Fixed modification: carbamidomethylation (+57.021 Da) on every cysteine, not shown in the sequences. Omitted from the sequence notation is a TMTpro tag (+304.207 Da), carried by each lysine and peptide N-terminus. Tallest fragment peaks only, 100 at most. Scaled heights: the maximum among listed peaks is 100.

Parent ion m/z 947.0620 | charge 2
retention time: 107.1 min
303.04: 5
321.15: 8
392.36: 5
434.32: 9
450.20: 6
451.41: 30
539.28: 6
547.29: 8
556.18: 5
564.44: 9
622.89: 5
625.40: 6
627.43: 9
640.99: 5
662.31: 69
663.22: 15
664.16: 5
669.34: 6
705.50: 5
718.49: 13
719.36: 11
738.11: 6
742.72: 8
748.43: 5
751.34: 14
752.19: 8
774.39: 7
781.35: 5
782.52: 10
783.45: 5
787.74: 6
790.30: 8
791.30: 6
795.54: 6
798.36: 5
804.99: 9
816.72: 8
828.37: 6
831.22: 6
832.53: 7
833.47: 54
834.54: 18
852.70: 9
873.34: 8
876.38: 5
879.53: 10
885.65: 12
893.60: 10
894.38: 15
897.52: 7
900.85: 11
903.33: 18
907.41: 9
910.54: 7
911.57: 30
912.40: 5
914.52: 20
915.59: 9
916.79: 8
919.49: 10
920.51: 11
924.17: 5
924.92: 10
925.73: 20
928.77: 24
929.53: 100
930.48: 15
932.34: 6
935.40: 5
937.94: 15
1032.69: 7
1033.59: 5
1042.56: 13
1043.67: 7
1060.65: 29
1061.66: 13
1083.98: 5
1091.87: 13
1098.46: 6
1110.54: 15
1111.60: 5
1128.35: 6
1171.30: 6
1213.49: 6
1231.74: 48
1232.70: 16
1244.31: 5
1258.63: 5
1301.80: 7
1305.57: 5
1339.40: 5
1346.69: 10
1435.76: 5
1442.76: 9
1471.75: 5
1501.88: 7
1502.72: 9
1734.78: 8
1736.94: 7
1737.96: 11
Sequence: EIDPTSIPTAIK
Confidence in the match: 99%
PTMs: only the fixed ones; Elemental formula: C73[13C]14H147N15[15N]4O26; Precursor mass error: -1.1 ppm; Intensity explained: 44%; Cleavages seen: 6 of 11; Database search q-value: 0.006; Observed mass: 1892.109 Da; Order not fixed by the main ion series: E1-I2, P4-I7, P8-T9
Peak assignments: 451.41 (y(1)); 564.44 (y(2)); 833.47 (y(5)); 1231.74 (y(9)); 1346.69 (y(10)); 547.29 (b(2)); 662.31 (b(3)); 1060.65 (b(7)); 1258.63 (b(9)); 1442.76 (b(11)); 718.49 (y(4)-18); 1042.56 (b(7)-18); 832.53 (a(5)); 919.49 (a(6)); 1301.80 (a(10)); 434.32 (b(1) or y(1)-17); 929.53 (b(6)-18 or y(6)-17); 937.94 (precursor-18^2+); 663.22 (b(3) M+1); 834.54 (y(5) M+1); 1043.67 (b(7)-18 M+1); 1061.66 (b(7) M+1); 1232.70 (y(9) M+1)

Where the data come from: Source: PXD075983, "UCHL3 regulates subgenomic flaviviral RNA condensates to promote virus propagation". Organism of origin: Homo sapiens. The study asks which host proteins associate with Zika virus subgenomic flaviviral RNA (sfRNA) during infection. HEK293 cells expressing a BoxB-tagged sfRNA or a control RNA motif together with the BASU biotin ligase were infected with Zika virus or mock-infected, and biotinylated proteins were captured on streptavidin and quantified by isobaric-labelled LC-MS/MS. Sample conditions: strain: HEK293; material: streptavidin pulldown of cell lysate; extract: biotinylated proteins (BASU proximity labelling, streptavidin enrichment); mixed conditions: ZIKV sfRNA-BoxB or control RNA motif, Zika virus or mock infection. Digestion of the proteins employed trypsin. Measured on Q Exactive HF (CID). Low-resolution MS/MS; allow 0.5 m/z on fragment masses.